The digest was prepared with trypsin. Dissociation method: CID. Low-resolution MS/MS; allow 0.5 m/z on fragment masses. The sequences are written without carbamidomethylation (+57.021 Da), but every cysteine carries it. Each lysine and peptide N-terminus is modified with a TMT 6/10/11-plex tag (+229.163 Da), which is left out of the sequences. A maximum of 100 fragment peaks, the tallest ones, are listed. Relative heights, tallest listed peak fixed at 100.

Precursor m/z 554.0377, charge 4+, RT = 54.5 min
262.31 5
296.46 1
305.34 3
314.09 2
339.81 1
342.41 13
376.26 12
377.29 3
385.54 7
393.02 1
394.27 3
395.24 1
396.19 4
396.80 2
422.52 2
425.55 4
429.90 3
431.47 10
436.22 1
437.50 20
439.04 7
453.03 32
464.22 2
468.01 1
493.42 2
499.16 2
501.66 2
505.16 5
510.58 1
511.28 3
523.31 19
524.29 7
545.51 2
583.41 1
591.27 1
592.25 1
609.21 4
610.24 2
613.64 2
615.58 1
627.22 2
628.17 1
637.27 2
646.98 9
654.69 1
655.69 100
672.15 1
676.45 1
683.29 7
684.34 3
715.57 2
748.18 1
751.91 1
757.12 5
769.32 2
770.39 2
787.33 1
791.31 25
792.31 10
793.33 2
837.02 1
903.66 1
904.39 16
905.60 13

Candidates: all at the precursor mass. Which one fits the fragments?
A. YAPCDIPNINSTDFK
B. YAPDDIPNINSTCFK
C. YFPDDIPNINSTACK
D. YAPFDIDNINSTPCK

Which one? B, YAPDDIPNINSTCFK. Tally of matched b and y ions: 5 for A, 14 for B, 5 for C and 4 for D.

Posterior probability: 0.99
Annotation:
| m/z | ion |
|---|---|
| 262.31 | y2 2+ |
| 342.41 | y3 2+ |
| 376.26 | y1 |
| 377.29 | y1 13C |
| 453.03 | b6 2+ |
| 464.22 | b2 |
| 523.31 | y2 |
| 524.29 | y2 13C |
| 655.69 | y9 2+ |
| 683.29 | y3 |
| 684.34 | y3 13C |
| 791.31 | b5 |
| 792.31 | b5 13C |
| 904.39 | b6 |